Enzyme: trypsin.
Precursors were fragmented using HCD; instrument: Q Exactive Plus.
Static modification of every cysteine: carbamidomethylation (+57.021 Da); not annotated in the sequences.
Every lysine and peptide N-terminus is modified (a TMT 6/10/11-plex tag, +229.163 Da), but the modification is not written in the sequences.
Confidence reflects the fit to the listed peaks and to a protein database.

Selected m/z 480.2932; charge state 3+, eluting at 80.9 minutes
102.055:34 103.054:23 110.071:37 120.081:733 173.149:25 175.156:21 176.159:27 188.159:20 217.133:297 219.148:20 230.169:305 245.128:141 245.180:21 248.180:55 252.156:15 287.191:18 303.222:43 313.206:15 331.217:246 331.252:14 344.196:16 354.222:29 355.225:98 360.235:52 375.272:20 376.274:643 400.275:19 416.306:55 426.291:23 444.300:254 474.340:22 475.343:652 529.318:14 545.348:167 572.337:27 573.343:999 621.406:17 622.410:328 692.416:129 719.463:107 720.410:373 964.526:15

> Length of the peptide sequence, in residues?
8 amino acid residues.

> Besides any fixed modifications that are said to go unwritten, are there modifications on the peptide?
The answer is no.

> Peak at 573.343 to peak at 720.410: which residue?
The gap comes to 147.067. The residue that fits is phenylalanine (F), residue mass 147.068.

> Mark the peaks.
- 102.055: immonium E
- 120.081: immonium F
- 217.133: int. FP-CO
- 230.169: intact tag
- 245.128: int. FP
- 303.222: a1
- 331.217: b1
- 344.196: int. PFV
- 360.235: y4++
- 376.274: y1
- 416.306: a2
- 426.291: b2-H2O
- 444.300: b2
- 475.343: y2
- 545.348: a3
- 573.343: b3
- 622.410: y3
- 692.416: a4
- 719.463: y4
- 720.410: b4
- 964.526: b6

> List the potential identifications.
TLEFPFVK
Estimated confidence: secure, 99%

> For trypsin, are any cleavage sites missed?
Missed cleavages: none.

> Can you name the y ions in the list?
y1, y2, y3 and y4.